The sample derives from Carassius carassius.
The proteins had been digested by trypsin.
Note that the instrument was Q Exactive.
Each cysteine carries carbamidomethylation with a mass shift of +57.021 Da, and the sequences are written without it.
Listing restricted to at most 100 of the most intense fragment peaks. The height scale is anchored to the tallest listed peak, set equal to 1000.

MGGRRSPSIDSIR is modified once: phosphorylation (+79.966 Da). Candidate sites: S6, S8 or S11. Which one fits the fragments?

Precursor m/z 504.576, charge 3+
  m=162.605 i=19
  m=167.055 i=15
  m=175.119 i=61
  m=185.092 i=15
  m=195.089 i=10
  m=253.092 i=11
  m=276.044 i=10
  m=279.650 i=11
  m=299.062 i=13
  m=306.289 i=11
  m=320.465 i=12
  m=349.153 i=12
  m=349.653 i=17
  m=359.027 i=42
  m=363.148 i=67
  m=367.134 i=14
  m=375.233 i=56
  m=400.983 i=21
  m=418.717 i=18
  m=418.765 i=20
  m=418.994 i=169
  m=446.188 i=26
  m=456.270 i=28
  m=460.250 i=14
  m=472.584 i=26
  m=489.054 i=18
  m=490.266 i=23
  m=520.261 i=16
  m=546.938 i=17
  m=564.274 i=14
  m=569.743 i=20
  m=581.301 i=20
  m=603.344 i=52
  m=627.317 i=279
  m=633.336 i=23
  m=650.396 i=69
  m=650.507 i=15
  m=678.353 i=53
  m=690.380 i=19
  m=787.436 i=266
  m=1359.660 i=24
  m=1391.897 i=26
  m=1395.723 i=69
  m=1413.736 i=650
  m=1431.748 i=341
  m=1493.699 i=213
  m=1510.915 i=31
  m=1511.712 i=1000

Modification at S6 explains b6^2 at 363.148, y6 at 690.380 and y7 at 787.436; modification at S8 does not. Ion evidence (b6^2 at 363.148, y3 at 375.233 and y7 at 787.436) fits S6, not S11. Modified at S6: MGGRRS(ph)PSIDSIR.

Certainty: 0.99
Fragment ions:
ion	m/z
precursor	1511.712
b6-H3PO4	627.317
y7	787.436
b6^2	363.148
y1	175.119
y3	375.233
y5	603.344
b8-H2O^2	446.188
y4	490.266
y6	690.380
b10-H3PO4^2	520.261
b5^2	279.650